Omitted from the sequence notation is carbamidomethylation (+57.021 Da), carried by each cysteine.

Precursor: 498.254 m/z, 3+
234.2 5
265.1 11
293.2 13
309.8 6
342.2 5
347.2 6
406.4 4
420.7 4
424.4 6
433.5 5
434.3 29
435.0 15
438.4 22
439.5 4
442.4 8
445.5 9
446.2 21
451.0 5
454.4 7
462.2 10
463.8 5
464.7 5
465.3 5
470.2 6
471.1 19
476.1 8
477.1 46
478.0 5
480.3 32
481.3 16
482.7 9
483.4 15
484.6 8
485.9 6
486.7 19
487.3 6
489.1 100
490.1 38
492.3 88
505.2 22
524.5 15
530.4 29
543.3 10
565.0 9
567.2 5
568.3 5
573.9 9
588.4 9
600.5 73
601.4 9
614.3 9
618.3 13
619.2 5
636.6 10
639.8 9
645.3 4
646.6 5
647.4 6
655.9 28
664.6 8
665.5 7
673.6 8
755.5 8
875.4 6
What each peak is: 489.1 y4+ | 524.5 y9++ | 446.2 b4+ | 342.2 b3-NH3+ | 543.3 b5-H2O+ | 438.4 b8++ or y7++ | 492.3 precursor-H2O+++ | 490.1 y4+ iso1
Sequence: KETSDGEKETIQK
Confidence: 0.85
Calculated mass: 1491.7417 Da
Share of listed intensity explained: 32%
Bond coverage: 2 of 12
Protein: Liprin-beta-1 (PPFIBP1, Q86W92)
Residues: 472-484
Taxon: Homo sapiens
Neutral mass: 1491.740 Da
Order taken from the database: K1-S4, D5-E9, T10-K13

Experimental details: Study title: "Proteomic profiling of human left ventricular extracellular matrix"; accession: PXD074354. The material is from Homo sapiens. Peptides were produced with trypsin as the protease. Spectra were acquired by CID fragmentation; the instrument was LTQ Orbitrap. Fragment tolerance: 0.5 m/z.